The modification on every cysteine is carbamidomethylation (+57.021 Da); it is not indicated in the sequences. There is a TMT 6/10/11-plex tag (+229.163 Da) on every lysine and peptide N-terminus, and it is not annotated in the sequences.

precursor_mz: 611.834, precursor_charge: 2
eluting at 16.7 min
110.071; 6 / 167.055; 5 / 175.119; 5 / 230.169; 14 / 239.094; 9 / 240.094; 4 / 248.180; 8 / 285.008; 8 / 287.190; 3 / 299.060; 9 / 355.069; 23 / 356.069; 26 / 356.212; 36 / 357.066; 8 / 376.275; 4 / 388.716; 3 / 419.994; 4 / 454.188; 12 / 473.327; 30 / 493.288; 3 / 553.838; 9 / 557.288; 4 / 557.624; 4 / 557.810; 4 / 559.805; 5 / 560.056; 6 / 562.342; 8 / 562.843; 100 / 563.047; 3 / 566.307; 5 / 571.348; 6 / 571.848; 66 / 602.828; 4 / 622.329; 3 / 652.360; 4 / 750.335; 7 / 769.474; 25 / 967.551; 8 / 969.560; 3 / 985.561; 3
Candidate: GS(ph)PAQPK [0.98]
PTMs: phosphorylation on S2 | Matched intensity: 48% | Source protein: Transformer-2 protein homolog alpha (tra2a, Q7T2A0) | Protein positions: 23-29 | Taxon: Danio rerio
Fragment ions: 230.169 = tag ion, 287.190 = b1, 356.212 = b2-98, 376.275 = y1, 454.188 = b2, 473.327 = y2, 562.843 = precursor-98^2, 602.828 = precursor-18^2, 652.360 = b5-98, 750.335 = b5, 769.474 = y5

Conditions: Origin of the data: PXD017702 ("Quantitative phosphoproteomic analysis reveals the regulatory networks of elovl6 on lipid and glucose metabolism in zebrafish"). The biological material was derived from Danio rerio. Sample conditions: material: liver; extract: IMAC phosphopeptide enrichment; tmt mix: wild type and elovl6 knockout livers. The protease used was trypsin. Note that the data were acquired on Q Exactive Plus with HCD fragmentation.